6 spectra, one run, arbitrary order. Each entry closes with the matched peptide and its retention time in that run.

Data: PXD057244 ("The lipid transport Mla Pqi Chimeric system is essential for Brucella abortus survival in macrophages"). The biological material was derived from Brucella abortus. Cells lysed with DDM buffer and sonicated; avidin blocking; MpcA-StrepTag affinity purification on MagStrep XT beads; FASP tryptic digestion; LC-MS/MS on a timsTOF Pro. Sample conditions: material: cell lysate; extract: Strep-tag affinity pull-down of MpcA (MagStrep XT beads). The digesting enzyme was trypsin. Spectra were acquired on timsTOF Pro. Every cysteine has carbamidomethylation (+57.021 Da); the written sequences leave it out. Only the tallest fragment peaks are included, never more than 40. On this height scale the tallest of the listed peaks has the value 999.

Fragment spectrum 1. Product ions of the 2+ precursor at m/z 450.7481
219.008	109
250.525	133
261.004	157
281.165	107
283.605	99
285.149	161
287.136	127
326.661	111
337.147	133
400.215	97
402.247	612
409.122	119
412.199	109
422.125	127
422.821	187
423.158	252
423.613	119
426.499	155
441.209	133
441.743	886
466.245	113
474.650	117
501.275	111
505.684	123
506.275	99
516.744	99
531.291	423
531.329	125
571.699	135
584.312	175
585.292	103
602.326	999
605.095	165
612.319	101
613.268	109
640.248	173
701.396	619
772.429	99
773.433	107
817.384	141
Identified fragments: y4 (402.247), y5 +E (531.291), y6 +A (602.326), y7 +V (701.396), y8 +A (772.429), y6-H2O (584.312), b3-H2O (281.165), parent-H2O++ (441.743)
Shortlist:
  QAVAEGAVR | 99%
Recorded at 11.2 min

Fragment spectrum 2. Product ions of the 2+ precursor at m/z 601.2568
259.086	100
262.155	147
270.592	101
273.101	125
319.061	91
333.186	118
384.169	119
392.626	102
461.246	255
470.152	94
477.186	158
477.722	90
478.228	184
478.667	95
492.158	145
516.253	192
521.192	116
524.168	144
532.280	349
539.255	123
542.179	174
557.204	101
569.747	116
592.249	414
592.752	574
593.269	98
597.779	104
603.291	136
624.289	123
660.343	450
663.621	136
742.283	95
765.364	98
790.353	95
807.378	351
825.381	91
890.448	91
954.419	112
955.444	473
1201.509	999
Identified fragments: y2 +SR (262.155), y3 +A (333.186), y4 +Q (461.246), y5 +A (532.280), y6 +Q (660.343), y7 +M(ox) (807.378), y8++ +F (477.722), b4 (542.179), y7-NH3 (790.353), y8-CH4SO (890.448), b4-H2O (524.168), parent-H2O++ (592.249), parent-NH3++ (592.752), parent (1201.509)
Shortlist:
  CSFM(ox)QAQASR | 99%
Recorded at 12.0 min

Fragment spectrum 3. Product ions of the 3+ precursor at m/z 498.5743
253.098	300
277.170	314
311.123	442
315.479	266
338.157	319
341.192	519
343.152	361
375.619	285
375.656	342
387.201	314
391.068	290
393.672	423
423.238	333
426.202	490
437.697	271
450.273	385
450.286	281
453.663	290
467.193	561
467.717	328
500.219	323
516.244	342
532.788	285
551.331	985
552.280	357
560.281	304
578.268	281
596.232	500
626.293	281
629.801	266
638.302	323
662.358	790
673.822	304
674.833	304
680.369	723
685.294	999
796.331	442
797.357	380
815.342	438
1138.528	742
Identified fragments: y3 +FRK (450.286), y4 +T (551.331), y5 +E (680.369), y9 (1138.528), y10++ +H (638.302), y11++ +A (673.822), b6 (685.294), b6++ (343.152), y5-H2O (662.358), b3-H2O (338.157), b7-H2O (796.331)
Shortlist:
  FAHDVDEETFRK | 99%
Recorded at 17.1 min

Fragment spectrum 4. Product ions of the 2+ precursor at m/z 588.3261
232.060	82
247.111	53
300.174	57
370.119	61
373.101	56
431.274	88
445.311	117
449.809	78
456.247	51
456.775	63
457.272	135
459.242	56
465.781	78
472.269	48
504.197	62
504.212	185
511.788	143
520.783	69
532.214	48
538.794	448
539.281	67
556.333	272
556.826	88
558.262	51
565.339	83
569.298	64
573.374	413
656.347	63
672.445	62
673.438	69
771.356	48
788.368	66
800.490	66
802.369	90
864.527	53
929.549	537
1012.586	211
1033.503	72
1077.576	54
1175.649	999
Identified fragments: y4 (445.311), y6 +GA (573.374), y7 +V (672.445), y8 +Q (800.490), y9 +E (929.549), y10++ +M(ox) (538.794), b2 +VM(ox) (247.111), b4 +EQ (504.212), b8 (788.368), y10-CH4SO (1012.586), b5-CH4SO (539.281), parent (1175.649)
Shortlist:
  VM(ox)EQVGAGIKK | 99%
Recorded at 15.3 min

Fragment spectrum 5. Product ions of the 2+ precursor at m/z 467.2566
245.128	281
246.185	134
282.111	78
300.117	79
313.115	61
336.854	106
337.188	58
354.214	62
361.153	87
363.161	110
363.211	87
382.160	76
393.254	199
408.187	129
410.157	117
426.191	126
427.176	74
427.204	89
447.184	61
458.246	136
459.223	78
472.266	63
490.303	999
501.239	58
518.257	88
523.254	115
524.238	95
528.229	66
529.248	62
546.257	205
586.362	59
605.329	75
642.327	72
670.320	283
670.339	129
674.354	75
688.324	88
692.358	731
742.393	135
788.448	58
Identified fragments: y2 +VK (246.185), y3 +F (393.254), y4 +P (490.303), y5 +D (605.329), y6 +S (692.358), b6 (688.324), y6-H2O (674.354), b4-H2O (426.191), b4-NH3 (427.176), b5-H2O (523.254), b5-NH3 (524.238), b6-H2O (670.320), parent-H2O++ (458.246), internal-PF (245.128), internal-SDP-H2O (282.111), internal-SDP (300.117), internal-DPFV (459.223)
Shortlist:
  QLSDPFVK | 99%
Recorded at 29.3 min

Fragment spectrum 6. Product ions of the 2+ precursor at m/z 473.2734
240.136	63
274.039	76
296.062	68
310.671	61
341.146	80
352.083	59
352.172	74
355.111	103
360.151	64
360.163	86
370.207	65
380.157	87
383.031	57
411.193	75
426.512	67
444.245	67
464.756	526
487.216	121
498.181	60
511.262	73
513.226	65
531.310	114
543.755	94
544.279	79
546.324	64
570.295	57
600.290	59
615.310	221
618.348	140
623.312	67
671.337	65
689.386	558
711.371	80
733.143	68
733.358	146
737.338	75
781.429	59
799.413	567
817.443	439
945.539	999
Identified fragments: y5 (531.310), y6 +S (618.348), y7 +A (689.386), y8 +Q (817.443), b5 (544.279), b6 +A (615.310), b2-NH3 (240.136), b7-NH3 (711.371), b8-H2O (781.429), parent-NH3++ (464.756), parent (945.539)
Shortlist:
  KQASEALAK | 99%
Recorded at 3.2 min